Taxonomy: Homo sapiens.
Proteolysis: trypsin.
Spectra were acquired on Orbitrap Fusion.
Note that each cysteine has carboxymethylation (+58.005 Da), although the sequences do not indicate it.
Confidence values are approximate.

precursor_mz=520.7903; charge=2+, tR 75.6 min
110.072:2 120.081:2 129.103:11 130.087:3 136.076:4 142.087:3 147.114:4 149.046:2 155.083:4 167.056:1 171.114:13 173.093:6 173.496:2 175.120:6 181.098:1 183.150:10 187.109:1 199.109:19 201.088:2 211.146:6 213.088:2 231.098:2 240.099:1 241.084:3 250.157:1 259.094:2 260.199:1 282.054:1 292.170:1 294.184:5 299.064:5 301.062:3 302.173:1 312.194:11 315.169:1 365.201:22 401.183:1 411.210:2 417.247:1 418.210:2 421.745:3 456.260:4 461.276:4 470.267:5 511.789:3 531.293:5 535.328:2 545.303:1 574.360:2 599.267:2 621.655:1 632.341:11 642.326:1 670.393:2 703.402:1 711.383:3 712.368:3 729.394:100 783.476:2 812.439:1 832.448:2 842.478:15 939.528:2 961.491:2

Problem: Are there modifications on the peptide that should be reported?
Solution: The answer is no.

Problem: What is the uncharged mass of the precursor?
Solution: Multiplying (m/z − 1.00728) by 2 gives a neutral mass of 1039.566 Da.

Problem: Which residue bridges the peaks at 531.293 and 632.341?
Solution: The interval measures 101.048 and matches threonine (T), residue mass 101.048.

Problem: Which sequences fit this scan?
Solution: TPLPTLNER 99%

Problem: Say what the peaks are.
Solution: {"y1": 175.12, "y3": 418.21, "y4": 531.29, "y5": 632.34, "y6": 729.39, "y6++": 365.20, "y7": 842.48, "y7++": 421.75, "y8": 939.53, "y8++": 470.27, "b2": 199.11, "b3": 312.19, "y3-NH3": 401.18, "y6-H2O": 711.38, "y6-NH3": 712.37, "b2-H2O": 181.10, "b3-H2O": 294.18, "a2": 171.11, "parent-H2O++": 511.79, "internal PL-CO": 183.15, "internal PL": 211.15}
Probably co-isolated: AEEEYKLEKEEEISNLK [z=4] - y1 147.11, b2 201.09, y2 260.20, y4 461.28, y5 574.36, y6 703.40, y7 832.45, y8 961.49